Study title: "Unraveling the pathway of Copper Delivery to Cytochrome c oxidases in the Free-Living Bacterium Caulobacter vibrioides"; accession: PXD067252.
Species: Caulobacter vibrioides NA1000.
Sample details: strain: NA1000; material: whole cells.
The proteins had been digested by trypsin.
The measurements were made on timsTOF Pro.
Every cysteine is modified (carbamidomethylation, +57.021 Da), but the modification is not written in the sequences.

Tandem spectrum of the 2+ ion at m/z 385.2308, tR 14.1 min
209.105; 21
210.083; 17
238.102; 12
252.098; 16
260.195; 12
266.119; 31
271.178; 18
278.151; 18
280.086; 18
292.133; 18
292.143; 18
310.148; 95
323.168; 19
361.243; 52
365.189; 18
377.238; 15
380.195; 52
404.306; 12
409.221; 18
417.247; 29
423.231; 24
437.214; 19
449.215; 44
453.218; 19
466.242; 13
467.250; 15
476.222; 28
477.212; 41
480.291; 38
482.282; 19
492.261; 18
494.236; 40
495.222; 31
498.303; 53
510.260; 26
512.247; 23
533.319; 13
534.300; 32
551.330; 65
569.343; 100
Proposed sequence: SIAHTLK - high, 95%
Modifications: none; Formula: C34H60N10O10; Precursor error: -3.0 ppm; Bonds covered: 4 of 6; Protein's organism: Caulobacter vibrioides
Peaks accounted for: 260.20 (y2), 310.15 (AHT internal), 361.24 (y3), 409.22 (b4), 423.23 (IAHT internal), 480.29 (y4-H2O), 492.26 (b5-H2O), 498.30 (y4), 510.26 (b5), 551.33 (y5-H2O), 569.34 (y5)